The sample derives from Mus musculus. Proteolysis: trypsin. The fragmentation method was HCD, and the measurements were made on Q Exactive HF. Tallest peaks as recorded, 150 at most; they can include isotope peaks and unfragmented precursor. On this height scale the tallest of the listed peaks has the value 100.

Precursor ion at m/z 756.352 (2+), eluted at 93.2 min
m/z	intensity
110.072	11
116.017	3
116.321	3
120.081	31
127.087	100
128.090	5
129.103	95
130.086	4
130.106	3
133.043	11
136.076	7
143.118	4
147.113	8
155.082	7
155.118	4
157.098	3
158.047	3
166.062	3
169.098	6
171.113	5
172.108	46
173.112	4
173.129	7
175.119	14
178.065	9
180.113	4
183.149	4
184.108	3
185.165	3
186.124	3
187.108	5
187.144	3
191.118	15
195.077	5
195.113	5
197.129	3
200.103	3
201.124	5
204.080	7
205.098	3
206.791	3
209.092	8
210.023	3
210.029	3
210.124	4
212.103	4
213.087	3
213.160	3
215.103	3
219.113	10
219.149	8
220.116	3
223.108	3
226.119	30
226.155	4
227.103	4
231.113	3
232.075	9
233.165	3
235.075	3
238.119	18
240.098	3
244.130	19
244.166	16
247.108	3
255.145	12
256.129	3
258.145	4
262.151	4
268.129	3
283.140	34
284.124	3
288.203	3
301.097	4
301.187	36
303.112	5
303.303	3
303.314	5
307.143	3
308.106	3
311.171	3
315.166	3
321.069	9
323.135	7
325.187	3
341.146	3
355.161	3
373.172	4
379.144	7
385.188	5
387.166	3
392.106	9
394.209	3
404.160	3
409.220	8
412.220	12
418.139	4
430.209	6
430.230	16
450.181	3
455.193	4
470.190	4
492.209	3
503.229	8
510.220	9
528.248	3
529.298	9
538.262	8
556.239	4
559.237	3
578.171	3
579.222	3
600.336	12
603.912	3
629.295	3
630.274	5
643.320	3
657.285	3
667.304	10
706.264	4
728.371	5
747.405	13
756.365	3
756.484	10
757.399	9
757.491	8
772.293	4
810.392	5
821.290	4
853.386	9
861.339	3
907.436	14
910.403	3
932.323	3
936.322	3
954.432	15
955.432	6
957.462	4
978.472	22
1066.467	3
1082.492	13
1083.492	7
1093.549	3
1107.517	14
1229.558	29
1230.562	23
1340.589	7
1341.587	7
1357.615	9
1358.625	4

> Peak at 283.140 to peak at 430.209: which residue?
A residue mass of 147.068, that of phenylalanine (F), matches the observed gap of 147.069.

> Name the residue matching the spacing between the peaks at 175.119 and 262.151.
The observed gap, 87.032, agrees with the residue mass of serine (S), 87.032.

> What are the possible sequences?
[+57.0215]-PQFQTWEEFSR
Conf.: 85%
Next best: n/a

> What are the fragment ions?
127.087 a1, 283.140 b2, 120.081 imm. F, 1229.558 y9, 1230.562 y9 iso1, 954.432 y7, 175.119 y1, 1082.492 y8, 255.145 a2, 667.304 y5, 853.386 y6, 1357.615 y10, 538.262 y4, 409.220 y3, 1340.589 y10-NH3, 1083.492 y8 iso1, 155.082 b1, 1341.587 y10-NH3 iso1, 955.432 y7 iso1, 430.209 b3, 128.090 a1 iso1, 262.151 y2, 1358.625 y10 iso1

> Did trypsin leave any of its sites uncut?
No.

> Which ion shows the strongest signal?
It is a1 at m/z 127.087: the first residue (P), charge 1+, minus CO.

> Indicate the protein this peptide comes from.
Signal recognition particle 9 kDa protein (Srp9, P49962), residues 2 to 12.

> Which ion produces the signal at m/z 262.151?
The annotation at m/z 262.151 is y2, which stands for the last 2 residues (SR), charge 1+.